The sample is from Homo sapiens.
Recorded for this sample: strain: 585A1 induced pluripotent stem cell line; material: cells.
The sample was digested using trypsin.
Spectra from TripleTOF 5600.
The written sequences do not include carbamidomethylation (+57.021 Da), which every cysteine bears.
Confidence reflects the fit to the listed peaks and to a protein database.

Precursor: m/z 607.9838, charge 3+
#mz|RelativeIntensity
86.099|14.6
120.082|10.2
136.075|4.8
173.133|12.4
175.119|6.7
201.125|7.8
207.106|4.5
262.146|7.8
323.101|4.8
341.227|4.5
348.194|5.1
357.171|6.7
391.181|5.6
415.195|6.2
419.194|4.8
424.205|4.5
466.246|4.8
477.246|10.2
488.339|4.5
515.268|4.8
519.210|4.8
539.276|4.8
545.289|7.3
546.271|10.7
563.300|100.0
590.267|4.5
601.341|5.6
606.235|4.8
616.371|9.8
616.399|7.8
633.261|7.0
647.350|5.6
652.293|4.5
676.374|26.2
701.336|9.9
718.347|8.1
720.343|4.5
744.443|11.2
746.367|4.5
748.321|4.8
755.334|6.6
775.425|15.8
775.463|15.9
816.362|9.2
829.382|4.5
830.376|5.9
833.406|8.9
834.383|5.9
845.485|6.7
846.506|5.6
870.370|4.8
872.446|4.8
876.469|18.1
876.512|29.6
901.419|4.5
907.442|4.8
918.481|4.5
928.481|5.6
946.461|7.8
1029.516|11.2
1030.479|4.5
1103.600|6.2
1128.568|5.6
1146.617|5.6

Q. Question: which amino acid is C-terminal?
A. It is arginine (R).

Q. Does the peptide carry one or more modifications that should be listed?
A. No modification to report.

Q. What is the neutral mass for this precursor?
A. 1820.930 Da. Working: subtract the proton mass 1.00728 from the m/z, then multiply by 3.

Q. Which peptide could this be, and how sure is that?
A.
- SLFENQNITVIPSGFR (prob. 0.90)

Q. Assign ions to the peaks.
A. 86.10 -> immonium L/I | 120.08 -> immonium F | 175.12 -> y1 | 201.13 -> b2 | 348.19 -> b3 | 466.25 -> y4 | 545.29 -> y5-H2O | 546.27 -> y5-NH3 | 563.30 -> y5 | 676.37 -> y6 | 701.34 -> b6-H2O | 816.36 -> b7-NH3 | 946.46 -> b8 | 1029.52 -> b9-H2O | 1030.48 -> b9-NH3 | 1103.60 -> y10 | 1128.57 -> b10-H2O

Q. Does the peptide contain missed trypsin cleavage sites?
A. Zero.

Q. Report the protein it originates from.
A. Lethal(3)malignant brain tumor-like protein 3 (L3MBTL3, Q96JM7), residues 357 to 372.